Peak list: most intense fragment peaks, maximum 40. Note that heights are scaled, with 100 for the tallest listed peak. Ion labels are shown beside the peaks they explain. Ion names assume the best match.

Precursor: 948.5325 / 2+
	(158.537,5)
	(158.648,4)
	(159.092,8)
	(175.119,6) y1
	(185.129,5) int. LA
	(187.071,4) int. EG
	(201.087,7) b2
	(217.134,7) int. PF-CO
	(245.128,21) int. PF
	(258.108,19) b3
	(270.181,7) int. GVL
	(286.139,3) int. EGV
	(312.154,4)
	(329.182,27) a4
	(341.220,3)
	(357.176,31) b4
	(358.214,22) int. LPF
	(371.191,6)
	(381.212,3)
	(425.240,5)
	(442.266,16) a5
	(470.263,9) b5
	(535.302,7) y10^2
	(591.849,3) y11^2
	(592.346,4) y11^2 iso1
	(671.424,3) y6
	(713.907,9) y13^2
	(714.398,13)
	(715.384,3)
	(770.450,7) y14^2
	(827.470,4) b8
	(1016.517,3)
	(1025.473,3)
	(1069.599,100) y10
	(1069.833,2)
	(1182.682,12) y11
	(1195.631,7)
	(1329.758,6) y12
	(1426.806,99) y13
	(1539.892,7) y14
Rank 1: AEGVLPFLPATELAAQLR - very high, 99%
PTMs: none; Formula: C87H142N22O25; Error: -0.6 ppm; Intensity explained: 87%; Bond coverage: 9 of 17; Taxon: Paracoccus denitrificans; Observed mass: 1895.050 Da; Order not shown by the fragments: A1-E2, P9-E12, L13-L17

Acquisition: Biological source: Paracoccus denitrificans SD1. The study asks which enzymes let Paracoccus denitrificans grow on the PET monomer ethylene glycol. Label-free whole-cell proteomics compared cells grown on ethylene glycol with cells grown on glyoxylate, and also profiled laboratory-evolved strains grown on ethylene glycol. Sample conditions: material: cells. The enzyme used for digestion was trypsin. These are HCD spectra acquired on Orbitrap Exploris 480.